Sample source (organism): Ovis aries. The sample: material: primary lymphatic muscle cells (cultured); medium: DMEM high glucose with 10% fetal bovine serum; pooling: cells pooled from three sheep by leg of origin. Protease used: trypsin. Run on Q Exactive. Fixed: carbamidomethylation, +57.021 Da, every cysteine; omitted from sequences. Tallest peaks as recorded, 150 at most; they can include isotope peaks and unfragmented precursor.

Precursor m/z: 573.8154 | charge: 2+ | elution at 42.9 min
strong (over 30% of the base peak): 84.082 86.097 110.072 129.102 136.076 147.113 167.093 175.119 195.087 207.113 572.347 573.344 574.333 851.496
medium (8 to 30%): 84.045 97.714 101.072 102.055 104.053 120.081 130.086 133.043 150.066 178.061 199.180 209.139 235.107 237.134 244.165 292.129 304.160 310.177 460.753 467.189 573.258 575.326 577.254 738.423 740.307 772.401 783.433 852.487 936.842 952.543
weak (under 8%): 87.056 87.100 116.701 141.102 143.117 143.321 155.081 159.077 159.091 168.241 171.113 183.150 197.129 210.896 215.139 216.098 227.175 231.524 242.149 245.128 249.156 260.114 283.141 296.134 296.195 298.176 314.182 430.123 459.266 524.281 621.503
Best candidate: GHTLTLTFTR (0.99)
PTMs: none; Chemical formula: C51H83N15O15; Precursor error: -2.7 ppm; Order taken from the database: G1-H2, L4-L6, T7-T9
Ions assigned: {"175.119": "y1", "524.281": "y4", "851.496": "y7", "952.543": "y8", "195.087": "b2", "296.134": "b3", "310.177": "y5-H2O 2+", "167.093": "a2", "86.097": "L/I immonium", "110.072": "H immonium", "120.081": "F immonium", "87.100": "L/I immonium 13C"}